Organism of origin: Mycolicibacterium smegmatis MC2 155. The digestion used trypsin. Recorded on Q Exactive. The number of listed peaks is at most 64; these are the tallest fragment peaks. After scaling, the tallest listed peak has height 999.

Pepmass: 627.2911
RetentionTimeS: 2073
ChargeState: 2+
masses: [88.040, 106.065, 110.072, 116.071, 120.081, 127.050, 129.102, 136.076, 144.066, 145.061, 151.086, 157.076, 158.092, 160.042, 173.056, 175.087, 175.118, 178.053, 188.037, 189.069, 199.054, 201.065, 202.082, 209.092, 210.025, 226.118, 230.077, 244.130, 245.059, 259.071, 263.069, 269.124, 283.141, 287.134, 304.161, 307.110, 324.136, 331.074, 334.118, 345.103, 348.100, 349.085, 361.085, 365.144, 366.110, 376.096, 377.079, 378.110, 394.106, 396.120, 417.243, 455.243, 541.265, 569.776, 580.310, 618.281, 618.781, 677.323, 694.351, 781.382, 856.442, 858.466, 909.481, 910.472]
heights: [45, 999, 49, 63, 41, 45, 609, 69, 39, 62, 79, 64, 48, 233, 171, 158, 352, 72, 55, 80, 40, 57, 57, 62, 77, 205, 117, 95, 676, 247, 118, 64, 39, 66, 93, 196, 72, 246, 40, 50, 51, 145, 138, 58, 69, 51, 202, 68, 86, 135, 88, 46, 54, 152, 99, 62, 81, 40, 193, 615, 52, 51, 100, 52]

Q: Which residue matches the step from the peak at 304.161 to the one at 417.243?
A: A gap of 113.082 fits leucine or isoleucine (L/I), residue mass 113.084.

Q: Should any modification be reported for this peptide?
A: None.

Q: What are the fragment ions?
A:
- 175.118: y1 +R
- 304.161: y2 +E
- 417.243: y3 +I
- 580.310: y4 +Y
- 694.351: y5 +N
- 781.382: y6 +S
- 909.481: y7 +K
- 455.243: y7^2+
- 541.265: y9^2+ +GD
- 569.776: y10^2+ +G
- 173.056: b2 +DG
- 230.077: b3 +G
- 345.103: b4 +D
- 158.092: y1-NH3
- 287.134: y2-NH3
- 677.323: y5-NH3
- 88.040: a1
- 145.061: a2
- 202.082: a3
- 618.281: parent-H2O^2+
- 618.781: parent-NH3^2+
- 365.144: int. SNY
- 136.076: immonium Y

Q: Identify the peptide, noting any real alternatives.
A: DGGDKSNYIER (99%)

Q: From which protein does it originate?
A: Small ribosomal subunit protein uS5 (rpsE, A0QSG6), residues 29 to 39.

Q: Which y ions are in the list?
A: y1, y2, y3, y4, y5, y6, y7, y9 and y10.